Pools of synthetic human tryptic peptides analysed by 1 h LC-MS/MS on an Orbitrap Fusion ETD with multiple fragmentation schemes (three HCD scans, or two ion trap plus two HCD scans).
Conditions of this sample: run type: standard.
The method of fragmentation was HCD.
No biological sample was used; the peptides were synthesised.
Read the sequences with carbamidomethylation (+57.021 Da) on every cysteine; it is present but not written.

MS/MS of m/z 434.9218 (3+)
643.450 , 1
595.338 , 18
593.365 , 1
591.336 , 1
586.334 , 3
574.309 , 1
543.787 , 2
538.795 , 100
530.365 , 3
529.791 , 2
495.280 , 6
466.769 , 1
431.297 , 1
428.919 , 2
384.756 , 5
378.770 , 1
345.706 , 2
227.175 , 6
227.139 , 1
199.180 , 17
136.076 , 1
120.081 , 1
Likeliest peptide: LLSGLEVPRYR
Reliability: 0.99
Close rivals: none in contention
Molecular formula: C59H99N17O16
Monoisotopic mass: 1301.7456 Da
Mass error: -1.5 ppm
Matched intensity: 91%
Bonds covered: 6 of 10
Order not fixed by the main ion series: L5-E6, P8-R11
Annotation:
y9(2+) 538.795
y10(2+) 595.338
a2 199.180
y8(2+) 495.280
b2 227.175
y10-18(2+) 586.334
p-18(3+) 428.919
y5(2+) 345.706
y9-18(2+) 529.791
y4 591.336
y4-17 574.309
Y immonium 136.076
y7(2+) 466.769